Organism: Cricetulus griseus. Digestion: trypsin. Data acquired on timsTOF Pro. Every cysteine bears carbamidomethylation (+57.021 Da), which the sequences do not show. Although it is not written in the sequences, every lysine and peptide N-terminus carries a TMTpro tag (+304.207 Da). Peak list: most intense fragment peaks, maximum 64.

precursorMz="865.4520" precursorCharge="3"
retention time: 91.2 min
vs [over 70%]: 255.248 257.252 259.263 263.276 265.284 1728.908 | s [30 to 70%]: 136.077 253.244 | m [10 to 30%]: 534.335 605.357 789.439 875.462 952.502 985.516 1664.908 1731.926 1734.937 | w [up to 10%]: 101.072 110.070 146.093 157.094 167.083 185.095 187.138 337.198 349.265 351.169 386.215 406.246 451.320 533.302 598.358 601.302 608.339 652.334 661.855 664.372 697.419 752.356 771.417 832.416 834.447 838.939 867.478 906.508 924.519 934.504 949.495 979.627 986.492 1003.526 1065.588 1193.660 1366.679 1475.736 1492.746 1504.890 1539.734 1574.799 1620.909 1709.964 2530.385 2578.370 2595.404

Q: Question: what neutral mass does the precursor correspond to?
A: Computed: 2593.334 Da. Method: (m/z − 1.00728) × 3.

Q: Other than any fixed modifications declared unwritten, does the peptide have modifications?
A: Yes, specifically oxidation on M16.

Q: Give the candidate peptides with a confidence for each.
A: TQAPSYLQQNGVQNYM(ox)K
Chance of being right: 0.99
Runners-up: none

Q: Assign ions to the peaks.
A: {"imm. Y": 136.08, "b3+": 605.36, "b6+": 952.50, "y4+": 875.46, "b5+": 789.44, "b7+": 1065.59, "y2+": 598.36, "b5-H2O+": 771.42, "b11+": 1492.75, "y5+": 1003.53, "b8+": 1193.66, "b6-H2O+": 934.50, "b11-NH3+": 1475.74, "y1+": 451.32, "b12-NH3+": 1574.80, "y5-NH3+": 986.49, "imm. Q": 101.07, "y3-CH4SO+": 697.42}

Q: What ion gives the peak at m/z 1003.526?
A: The peak at m/z 1003.526 belongs to y5+, i.e. the last 5 residues (QNYMK), charge 1+.

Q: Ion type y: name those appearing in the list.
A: y1, y2, y4 and y5.